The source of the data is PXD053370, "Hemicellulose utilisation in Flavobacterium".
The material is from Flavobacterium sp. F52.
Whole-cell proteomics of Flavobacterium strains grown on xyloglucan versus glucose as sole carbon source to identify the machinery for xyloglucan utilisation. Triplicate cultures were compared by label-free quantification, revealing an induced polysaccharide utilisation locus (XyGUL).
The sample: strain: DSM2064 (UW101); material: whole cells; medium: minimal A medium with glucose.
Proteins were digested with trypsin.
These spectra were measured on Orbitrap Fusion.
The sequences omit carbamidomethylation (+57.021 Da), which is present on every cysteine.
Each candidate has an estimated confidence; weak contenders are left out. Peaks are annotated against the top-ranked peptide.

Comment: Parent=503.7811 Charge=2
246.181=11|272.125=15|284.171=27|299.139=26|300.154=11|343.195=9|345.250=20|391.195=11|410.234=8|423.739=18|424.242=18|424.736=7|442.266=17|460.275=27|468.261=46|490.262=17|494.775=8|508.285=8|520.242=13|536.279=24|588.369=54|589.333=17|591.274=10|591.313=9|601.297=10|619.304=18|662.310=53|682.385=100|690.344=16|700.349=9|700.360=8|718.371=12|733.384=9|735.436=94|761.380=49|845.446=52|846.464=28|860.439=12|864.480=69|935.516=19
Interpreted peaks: 735.436 is y6, 864.480 is y7, 588.369 is y5, 662.310 is b6, 761.380 is b7, 468.261 is y8^2, 846.464 is y7-H2O, 460.275 is y4, 345.250 is y3, 935.516 is y8, 424.242 is y7-H2O^2 M+1, 423.739 is y7-H2O^2, 442.266 is y4-H2O, 490.262 is internal-FKDV, 272.125 is b3, 520.242 is internal-EFKD, 860.439 is b8, 391.195 is internal-FKD, 246.181 is y2, 733.384 is a7, 343.195 is internal-KDV, 494.775 is precursor-H2O^2
Candidates, best first:
- AAEFKDVVK | very high
Modifications: none | Elemental formula: C46H75N11O14 | Theoretical neutral mass: 1005.5495 Da | Intensity explained: 62% | Bonds covered: 8 of 8 | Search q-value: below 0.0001 | Stretches of unproven order: none